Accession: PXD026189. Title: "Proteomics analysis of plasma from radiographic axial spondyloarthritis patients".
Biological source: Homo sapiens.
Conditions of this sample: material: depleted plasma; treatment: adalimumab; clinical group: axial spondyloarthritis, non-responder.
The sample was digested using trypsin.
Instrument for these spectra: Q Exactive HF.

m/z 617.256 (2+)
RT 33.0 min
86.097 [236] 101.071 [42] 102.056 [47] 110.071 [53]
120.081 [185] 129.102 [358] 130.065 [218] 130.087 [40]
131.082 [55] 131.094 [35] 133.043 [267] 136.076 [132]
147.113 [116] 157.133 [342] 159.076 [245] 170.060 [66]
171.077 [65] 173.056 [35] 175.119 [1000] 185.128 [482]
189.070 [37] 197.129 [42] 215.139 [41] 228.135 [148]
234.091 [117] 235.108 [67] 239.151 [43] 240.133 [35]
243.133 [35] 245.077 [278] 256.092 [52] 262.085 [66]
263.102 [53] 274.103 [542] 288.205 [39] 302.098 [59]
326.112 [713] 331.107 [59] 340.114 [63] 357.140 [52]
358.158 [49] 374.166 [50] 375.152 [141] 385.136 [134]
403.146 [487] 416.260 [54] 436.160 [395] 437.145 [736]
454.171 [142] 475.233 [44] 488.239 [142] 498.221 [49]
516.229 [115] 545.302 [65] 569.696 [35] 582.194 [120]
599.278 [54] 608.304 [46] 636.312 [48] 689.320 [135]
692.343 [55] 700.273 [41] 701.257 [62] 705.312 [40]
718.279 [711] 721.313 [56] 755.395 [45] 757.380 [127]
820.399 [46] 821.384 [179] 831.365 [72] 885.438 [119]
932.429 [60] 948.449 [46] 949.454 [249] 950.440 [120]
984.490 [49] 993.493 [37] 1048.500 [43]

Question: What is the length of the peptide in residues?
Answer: Length: 10 residues.

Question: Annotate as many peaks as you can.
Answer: 175.119 (y1), 326.112 (y2), 454.171 (y3), 718.279 (y5), 831.365 (y6), 159.076 (b2), 274.103 (b3), 403.146 (b4), 516.229 (b5), 436.160 (y3-H2O), 437.145 (y3-NH3), 700.273 (y5-H2O), 701.257 (y5-NH3), 256.092 (b3-H2O), 385.136 (b4-H2O), 498.221 (b5-H2O), 131.082 (a2), 375.152 (a4), 173.056 (int GD), 197.129 (int IT-H2O), 215.139 (int IT), 243.133 (int EI), 245.077 (int DE), 302.098 (int GDE), 358.158 (int DEI), 86.097 (Imm-L/I), 101.071 (Imm-Q), 102.056 (Imm-E), 136.076 (Imm-Y)

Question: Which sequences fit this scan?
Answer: TGDEITYQC(triox)R
Probability: 90%
Competing matches: none

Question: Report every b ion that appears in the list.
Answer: b2, b3, b4 and b5.